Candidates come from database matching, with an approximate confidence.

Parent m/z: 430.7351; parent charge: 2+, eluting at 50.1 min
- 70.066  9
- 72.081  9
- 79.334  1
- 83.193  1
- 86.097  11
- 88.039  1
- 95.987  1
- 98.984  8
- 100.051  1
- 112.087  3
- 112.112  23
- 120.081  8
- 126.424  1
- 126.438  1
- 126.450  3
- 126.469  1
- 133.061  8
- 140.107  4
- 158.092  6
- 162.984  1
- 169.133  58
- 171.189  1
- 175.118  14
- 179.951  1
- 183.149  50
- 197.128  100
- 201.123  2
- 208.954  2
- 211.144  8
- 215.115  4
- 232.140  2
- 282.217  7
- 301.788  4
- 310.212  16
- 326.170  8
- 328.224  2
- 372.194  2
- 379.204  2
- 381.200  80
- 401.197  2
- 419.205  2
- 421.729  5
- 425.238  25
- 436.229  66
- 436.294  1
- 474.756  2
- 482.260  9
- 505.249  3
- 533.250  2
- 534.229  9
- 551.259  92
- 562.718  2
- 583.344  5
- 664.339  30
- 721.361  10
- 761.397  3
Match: LVPDFNR
Reliability: tentative, 50%
Next best: none close
Peak identities:
imm. P	70.07
imm. V	72.08
imm. L/I	86.10
imm. D	88.04
imm. R-NH3	112.09
imm. F	120.08
y1-NH3	158.09
y1	175.12
a3	282.22
b3	310.21
y3-NH3	419.21
p-H2O^2	421.73
b4	425.24
y3	436.23
y4-H2O	533.25
y4-NH3	534.23
y4	551.26

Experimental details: The biological source of the sample is Sordaria macrospora. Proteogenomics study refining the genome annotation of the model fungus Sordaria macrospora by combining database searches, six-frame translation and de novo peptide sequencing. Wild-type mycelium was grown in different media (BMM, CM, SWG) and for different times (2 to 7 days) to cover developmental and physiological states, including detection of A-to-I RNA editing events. The sample: strain: R19027 (wild type); genotype: wild type; genome: PRJNA391581; material: mycelium; time: 7 days; medium: BMM liquid medium; method: trypsin digestion, pH 8. Cleaved with trypsin.